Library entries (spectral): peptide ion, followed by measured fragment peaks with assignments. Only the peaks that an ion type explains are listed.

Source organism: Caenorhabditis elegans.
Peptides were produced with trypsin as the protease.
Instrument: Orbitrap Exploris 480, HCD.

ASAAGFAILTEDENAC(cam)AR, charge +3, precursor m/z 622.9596
    mz:120.0807 | int:212 | label:imm. F
    mz:159.0759 | int:284 | label:b2+
    mz:175.1179 | int:376 | label:y1+
    mz:212.1021 | int:612 | label:b3-H2O+
    mz:276.1335 | int:258 | label:internal AGF
    mz:301.1479 | int:177 | label:b4+
    mz:347.1694 | int:218 | label:internal AAGF
    mz:406.1855 | int:262 | label:y3+
    mz:477.2227 | int:386 | label:y4+
    mz:558.2682 | int:266 | label:b7-H2O+
    mz:591.2674 | int:429 | label:y5+
    mz:671.3538 | int:229 | label:b8-H2O+
    mz:835.3322 | int:1000 | label:y7+
    mz:845.8924 | int:457 | label:y16-H2O++
    mz:964.3720 | int:540 | label:y8+
    mz:1065.4226 | int:922 | label:y9+
    mz:1178.5078 | int:335 | label:y10+
Confidence: confident, 99%

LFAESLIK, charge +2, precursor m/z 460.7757
    mz:120.0801 | int:1000 | label:imm. F
    mz:129.1015 | int:297 | label:y1-H2O+
    mz:130.0854 | int:79 | label:y1-NH3+
    mz:147.1125 | int:137 | label:y1+
    mz:173.1271 | int:32 | label:internal SL-CO
    mz:183.1129 | int:28 | label:internal SL-H2O
    mz:191.1174 | int:86 | label:internal FA-CO
    mz:199.1787 | int:40 | label:internal LI-CO
    mz:201.0849 | int:30 | label:internal AE
    mz:201.1225 | int:48 | label:internal SL
    mz:219.1113 | int:49 | label:internal FA
    mz:227.1746 | int:27 | label:internal LI
    mz:233.1636 | int:785 | label:a2+
    mz:242.1847 | int:35 | label:y2-H2O+
    mz:260.1956 | int:185 | label:y2+
    mz:261.1588 | int:189 | label:b2+
    mz:270.1079 | int:45 | label:internal AES-H2O
    mz:288.1176 | int:77 | label:internal AES
    mz:373.2794 | int:34 | label:y3+
    mz:401.2018 | int:123 | label:internal AESL
    mz:520.2762 | int:38 | label:a5+
    mz:548.2730 | int:47 | label:b5+
    mz:589.3516 | int:111 | label:y5+
    mz:660.3887 | int:826 | label:y6+
    mz:807.4586 | int:449 | label:y7+
Confidence: confident, 99%